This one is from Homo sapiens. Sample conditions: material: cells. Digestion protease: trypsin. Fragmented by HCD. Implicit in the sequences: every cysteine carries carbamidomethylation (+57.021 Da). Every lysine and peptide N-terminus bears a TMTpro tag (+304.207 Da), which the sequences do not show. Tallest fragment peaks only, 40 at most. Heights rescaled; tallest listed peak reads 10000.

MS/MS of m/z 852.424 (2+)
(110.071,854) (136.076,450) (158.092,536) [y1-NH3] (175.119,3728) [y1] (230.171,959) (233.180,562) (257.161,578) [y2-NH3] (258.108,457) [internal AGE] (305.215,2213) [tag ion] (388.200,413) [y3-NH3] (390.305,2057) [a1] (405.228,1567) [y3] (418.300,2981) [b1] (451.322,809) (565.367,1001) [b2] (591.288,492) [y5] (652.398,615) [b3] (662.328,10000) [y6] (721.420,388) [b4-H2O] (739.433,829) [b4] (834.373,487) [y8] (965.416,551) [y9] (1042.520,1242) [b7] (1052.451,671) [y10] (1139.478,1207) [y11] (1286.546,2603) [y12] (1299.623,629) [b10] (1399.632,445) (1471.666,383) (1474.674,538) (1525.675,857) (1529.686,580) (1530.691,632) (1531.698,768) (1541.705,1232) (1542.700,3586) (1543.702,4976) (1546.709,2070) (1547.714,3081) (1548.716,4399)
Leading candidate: IFSSMGDAGEMVR (0.99)
Formula: C66[13C]7H119N17[15N]2O23S2
Calculated monoisotopic mass: 1702.8343 Da
Bond coverage: 9 of 12
Precursor neutral mass: 1702.833 Da
Cleavage: one end was not made by the enzyme
Stretches of unproven order: G6-D7, G9-E10, M11-V12